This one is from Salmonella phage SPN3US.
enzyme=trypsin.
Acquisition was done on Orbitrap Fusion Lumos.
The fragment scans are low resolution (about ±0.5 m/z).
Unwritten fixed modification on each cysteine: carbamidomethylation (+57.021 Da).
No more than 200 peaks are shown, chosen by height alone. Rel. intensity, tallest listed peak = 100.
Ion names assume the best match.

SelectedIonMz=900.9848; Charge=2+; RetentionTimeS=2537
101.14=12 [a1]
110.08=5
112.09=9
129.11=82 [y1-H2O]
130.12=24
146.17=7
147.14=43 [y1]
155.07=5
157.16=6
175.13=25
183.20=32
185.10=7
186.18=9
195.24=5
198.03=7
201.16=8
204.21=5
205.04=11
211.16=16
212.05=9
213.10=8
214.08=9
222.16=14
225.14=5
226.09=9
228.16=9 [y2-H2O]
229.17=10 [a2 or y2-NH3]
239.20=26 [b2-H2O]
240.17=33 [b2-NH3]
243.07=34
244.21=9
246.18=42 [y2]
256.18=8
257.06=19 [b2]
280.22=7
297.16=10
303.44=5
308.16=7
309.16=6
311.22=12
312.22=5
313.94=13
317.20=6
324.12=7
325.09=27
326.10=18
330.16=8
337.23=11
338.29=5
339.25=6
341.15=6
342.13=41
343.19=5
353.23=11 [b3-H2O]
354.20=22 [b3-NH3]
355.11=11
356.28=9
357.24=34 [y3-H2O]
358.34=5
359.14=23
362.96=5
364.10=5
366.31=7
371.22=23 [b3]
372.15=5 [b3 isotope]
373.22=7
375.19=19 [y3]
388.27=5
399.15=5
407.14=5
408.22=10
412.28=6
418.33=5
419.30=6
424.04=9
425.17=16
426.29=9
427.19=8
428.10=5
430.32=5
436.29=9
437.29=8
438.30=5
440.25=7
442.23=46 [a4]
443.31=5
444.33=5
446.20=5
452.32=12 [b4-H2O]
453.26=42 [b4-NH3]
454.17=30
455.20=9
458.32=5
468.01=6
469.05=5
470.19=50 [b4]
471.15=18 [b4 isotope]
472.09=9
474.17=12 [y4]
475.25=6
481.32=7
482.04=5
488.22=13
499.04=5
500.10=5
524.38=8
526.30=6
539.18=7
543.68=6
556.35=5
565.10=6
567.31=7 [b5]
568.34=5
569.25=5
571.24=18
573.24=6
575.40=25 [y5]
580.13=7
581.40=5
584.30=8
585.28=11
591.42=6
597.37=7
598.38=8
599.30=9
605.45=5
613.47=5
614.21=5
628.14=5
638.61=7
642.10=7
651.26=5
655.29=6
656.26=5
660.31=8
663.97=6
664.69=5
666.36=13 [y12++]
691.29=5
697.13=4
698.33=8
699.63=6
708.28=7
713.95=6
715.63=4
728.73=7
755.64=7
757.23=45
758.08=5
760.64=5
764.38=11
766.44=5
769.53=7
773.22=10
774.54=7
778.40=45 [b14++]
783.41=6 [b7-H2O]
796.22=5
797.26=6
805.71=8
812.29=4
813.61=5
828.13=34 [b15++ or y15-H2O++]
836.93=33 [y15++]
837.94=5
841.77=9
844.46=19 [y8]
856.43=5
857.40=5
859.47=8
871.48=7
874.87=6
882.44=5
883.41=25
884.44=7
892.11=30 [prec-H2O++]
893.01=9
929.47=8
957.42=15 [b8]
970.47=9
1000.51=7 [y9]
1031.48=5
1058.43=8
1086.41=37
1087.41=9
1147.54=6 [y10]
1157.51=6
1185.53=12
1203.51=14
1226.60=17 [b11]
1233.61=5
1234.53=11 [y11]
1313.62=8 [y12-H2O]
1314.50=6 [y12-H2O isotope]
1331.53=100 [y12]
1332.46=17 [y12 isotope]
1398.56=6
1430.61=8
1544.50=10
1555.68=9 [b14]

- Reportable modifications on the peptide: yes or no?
  Modifications to report: none.

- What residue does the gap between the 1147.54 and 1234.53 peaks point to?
  Observed 86.99, residue mass 87.03, matched to serine (S).

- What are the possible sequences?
  #1 KQNVPSFRPGDTVEVK | confident, 99%